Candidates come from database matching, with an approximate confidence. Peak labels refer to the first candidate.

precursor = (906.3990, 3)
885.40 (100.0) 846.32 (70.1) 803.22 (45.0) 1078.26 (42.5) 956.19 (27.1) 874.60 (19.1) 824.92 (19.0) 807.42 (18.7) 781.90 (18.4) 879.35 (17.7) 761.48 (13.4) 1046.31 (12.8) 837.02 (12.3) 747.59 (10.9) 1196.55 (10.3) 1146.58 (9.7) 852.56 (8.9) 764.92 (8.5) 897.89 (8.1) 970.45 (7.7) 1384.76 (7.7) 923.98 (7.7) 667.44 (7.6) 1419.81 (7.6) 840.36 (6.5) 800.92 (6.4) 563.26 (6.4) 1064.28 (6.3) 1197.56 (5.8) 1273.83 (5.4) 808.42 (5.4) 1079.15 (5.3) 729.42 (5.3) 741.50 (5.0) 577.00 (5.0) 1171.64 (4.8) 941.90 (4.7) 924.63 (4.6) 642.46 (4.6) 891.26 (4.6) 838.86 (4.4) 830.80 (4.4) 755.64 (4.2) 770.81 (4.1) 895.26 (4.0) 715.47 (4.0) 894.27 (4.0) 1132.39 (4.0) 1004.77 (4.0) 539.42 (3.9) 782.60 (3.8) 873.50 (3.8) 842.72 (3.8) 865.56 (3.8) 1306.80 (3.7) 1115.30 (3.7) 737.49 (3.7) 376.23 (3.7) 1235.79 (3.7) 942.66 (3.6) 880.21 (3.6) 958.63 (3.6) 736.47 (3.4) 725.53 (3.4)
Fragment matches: y4+ = 563.26 | y10++ = 667.44 | b4+ = 736.47 | b10++ = 761.48 | b16+++ = 764.92 | b17+++ = 803.22 | y6+ = 807.42 | y6+ isotope = 808.42 | b18+++ = 846.32 | y13-H2O++ = 852.56 | b12++ = 874.60 | b13++ = 956.19 | y7+ = 970.45 | b14++ = 1004.77 | b15++ = 1078.26 | b16++ = 1146.58 | y9+ = 1196.55 | y9+ isotope = 1197.56 | b9+ = 1384.76
Best match: (tmt)-FVEMLM(ox)WSDHPEYPFHDEY, probability 50%; alternatively (tmt)-FVEM(ox)LMWSDHPEYPFHDEY, probability 40%
Positional isomers that this scan does not fully resolve.

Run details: organism=Rattus norvegicus. Recorded for this sample: strain: Han Wistar (RjHan:WI); time: 12 weeks on diet; diet: CDAA and CSAA animals mixed in one TMT plex. Enzyme: trypsin. Spectra were acquired by CID fragmentation; the instrument was Orbitrap Fusion Lumos. The fragment scans are low resolution (about ±0.5 m/z).